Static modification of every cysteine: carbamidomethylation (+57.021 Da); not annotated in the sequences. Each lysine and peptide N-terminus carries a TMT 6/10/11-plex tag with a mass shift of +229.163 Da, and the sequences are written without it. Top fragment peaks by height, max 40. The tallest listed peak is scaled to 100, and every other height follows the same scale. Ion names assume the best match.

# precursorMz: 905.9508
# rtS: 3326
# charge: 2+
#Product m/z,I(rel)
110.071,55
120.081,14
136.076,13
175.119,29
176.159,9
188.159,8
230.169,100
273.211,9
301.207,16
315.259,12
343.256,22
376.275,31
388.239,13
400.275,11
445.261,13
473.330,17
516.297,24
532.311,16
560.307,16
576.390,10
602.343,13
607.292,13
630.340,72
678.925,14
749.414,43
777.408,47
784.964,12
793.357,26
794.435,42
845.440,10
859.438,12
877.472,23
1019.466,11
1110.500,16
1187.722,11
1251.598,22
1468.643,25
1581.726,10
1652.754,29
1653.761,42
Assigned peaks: y1 +R 175.119, y10 1251.598, y12 +GC 1468.643, b1 +L 343.256, b2 +G 400.275, b3 +C 560.307, b6 +PMA 859.438, b7 +C 1019.466, a1 315.259, a3 532.311, imm(Y) 136.076, whole tag 230.169
Candidates: {"LGCPMACLNYNIR": "99%"}
Modifications: only the fixed ones
Molecular formula: C74[13C]4H128N21[15N]O21S3
Theoretical neutral mass: 1809.8891 Da
Precursor error: -1.1 ppm
Share of listed intensity explained: 31%
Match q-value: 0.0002

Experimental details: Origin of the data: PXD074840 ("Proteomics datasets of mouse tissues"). Source organism: Mus musculus. Tissue-resolved proteome and N-glycoproteome atlas of adult male and female C57BL/6N mice across many tissues. Each tissue was analysed as a TMT 11-plex set of five males and five females plus a pooled reference. Sample conditions: strain: C57BL/6N; sex: male and female mixed in TMT set. The proteins had been digested by trypsin. Instrument: Orbitrap Exploris 240, HCD.